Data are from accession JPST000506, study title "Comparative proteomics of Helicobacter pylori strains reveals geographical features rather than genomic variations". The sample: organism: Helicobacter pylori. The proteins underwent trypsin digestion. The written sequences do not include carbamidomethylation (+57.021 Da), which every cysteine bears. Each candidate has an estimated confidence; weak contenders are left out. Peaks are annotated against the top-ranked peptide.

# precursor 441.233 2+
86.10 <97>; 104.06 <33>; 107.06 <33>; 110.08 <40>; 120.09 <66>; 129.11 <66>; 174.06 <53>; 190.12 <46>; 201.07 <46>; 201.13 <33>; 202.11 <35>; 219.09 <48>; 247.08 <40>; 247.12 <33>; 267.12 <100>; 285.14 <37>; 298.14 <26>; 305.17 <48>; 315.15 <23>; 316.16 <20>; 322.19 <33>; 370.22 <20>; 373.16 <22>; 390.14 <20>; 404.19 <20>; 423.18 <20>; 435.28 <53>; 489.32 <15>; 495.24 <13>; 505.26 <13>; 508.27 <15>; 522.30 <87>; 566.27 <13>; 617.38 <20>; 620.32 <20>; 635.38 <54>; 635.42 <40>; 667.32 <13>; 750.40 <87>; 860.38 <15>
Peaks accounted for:
522.30	y4
750.40	y6
635.38	y5
435.28	y3
219.09	a2
305.17	y2-17
247.08	b2
322.19	y2
617.38	y5-18
505.26	y4-17
Peptide call: MDISIFR
ID confidence: 0.99
Modifications: none
Share of listed intensity explained: 32%
Bond coverage: 5 of 6
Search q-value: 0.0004